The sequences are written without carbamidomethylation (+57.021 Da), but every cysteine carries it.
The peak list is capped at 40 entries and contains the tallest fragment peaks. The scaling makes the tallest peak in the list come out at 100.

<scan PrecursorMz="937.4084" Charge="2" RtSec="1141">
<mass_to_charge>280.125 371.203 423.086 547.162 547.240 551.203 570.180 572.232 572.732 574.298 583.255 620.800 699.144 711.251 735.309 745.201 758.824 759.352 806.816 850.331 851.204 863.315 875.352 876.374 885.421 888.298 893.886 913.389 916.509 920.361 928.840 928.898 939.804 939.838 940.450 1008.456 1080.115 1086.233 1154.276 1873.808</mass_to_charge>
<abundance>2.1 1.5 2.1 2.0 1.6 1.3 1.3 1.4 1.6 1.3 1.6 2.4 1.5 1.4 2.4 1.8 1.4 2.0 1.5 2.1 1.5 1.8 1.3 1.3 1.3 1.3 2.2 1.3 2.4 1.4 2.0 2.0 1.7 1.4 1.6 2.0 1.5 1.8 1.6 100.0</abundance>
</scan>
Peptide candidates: {"AGGGDDYVDGHGAGAGQVDR": 0.60}
Neutral mass: 1872.802 Da
Peaks accounted for: 574.298: y5, 735.309: b8, 850.331: b9, 371.203: y3-18, 928.898: p-17^2, 1873.808: p

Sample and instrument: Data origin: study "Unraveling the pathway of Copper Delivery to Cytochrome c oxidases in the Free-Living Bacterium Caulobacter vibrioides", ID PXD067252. Sample from Caulobacter vibrioides NA1000. The sample: strain: NA1000; material: whole cells. The protein sample was treated with trypsin for digestion. Spectrometer: timsTOF Pro.